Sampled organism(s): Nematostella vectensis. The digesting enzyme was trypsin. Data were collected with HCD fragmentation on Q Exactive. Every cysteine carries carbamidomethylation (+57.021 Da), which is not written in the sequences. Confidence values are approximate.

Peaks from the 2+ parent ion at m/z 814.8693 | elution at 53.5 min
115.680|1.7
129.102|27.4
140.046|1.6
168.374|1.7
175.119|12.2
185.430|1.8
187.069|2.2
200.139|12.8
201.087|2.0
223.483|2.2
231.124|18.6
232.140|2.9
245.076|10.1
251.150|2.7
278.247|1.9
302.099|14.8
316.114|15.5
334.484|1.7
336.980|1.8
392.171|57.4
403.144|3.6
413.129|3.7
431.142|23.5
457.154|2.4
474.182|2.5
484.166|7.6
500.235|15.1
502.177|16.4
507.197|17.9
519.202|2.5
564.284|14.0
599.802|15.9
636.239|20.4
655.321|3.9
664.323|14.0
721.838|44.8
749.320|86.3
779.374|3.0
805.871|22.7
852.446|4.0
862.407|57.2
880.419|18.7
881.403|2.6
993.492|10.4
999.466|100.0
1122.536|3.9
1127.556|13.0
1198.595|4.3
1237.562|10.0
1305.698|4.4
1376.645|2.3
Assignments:
| m/z | ion |
|---|---|
| 175.119 | y1 |
| 187.069 | b2 |
| 200.139 | internal-AK |
| 201.087 | internal-EA |
| 232.140 | y2 |
| 245.076 | internal-DE |
| 251.150 | internal-HL |
| 302.099 | b3 |
| 316.114 | internal-DEA |
| 392.171 | y3 |
| 403.144 | a4 |
| 413.129 | b4-H2O |
| 431.142 | b4 |
| 474.182 | a5 |
| 484.166 | b5-H2O |
| 500.235 | y8^2 |
| 502.177 | b5 |
| 507.197 | y4 |
| 564.284 | y9^2 |
| 599.802 | y10^2 |
| 636.239 | y5 |
| 655.321 | y11-H2O^2 |
| 664.323 | y11^2 |
| 721.838 | y12^2 |
| 749.320 | y6 |
| 805.871 | parent-H2O^2 |
| 862.407 | y7 |
| 880.419 | b8 |
| 993.492 | b9 |
| 999.466 | y8 |
| 1122.536 | b10 |
| 1127.556 | y9 |
| 1198.595 | y10 |
| 1237.562 | b11 |
Leading candidate: ADDEAKHLLEDCGR, almost certain
Theoretical neutral mass: 1627.7260 Da
Mass error: -1.2 ppm
Share of listed intensity explained: 89%
Taxon: Nematostella vectensis
Residues the ladder does not order: A1-D2